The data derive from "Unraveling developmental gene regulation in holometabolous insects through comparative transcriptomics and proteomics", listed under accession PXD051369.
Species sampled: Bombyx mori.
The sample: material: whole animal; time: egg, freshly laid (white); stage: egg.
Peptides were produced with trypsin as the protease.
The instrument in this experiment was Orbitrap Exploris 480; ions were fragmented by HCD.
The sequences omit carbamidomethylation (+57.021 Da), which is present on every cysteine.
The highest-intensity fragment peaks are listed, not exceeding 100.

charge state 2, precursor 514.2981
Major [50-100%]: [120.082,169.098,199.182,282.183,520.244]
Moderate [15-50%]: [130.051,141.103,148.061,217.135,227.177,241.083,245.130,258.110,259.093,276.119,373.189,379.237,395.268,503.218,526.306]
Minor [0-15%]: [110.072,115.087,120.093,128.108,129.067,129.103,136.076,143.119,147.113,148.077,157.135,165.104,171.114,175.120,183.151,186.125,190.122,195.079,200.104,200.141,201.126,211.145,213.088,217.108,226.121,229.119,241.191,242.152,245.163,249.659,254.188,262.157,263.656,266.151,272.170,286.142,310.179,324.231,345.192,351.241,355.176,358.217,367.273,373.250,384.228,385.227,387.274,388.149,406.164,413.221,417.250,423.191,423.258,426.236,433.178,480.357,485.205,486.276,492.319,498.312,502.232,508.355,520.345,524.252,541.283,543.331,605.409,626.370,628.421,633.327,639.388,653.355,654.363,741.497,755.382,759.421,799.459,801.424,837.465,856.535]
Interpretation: LLPAIPFQE (prob. 99%)
Modifications: none | Precursor error: +6.5 ppm | Intensity explained: 78% | Backbone bonds with an ion: 7 of 8 | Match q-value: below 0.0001 | Protein: Fumarylacetoacetase (693082, Q2F699) | Order not shown by the fragments: none
Peak labels: 169.098 is int(PA) | 199.182 is a2 | 282.183 is int(LPA) | 120.082 is imm F | 520.244 is y4 | 259.093 is y2-17 | 148.061 is y1 | 373.189 is int(PFQ) | 258.110 is y2-18 | 379.237 is int(PAIP) | 245.130 is int(PF) | 276.119 is y2 | 217.135 is int(PF-28) | 395.268 is b4 | 227.177 is b2 | 526.306 is int(PAIPF) | 130.051 is y1-18 | 141.103 is int(PA-28) | 503.218 is y4-17 | 367.273 is a4 | 423.191 is y3 | 508.355 is b5 | 406.164 is y3-17 | 324.231 is b3 | 211.145 is int(LP) | 183.151 is int(LP-28) | 654.363 is int(PAIPFQ) | 358.217 is int(IPF) | 480.357 is a5 | 486.276 is int(IPFQ) | 801.424 is y7 | 502.232 is y4-18 | 633.327 is y5 | 605.409 is b6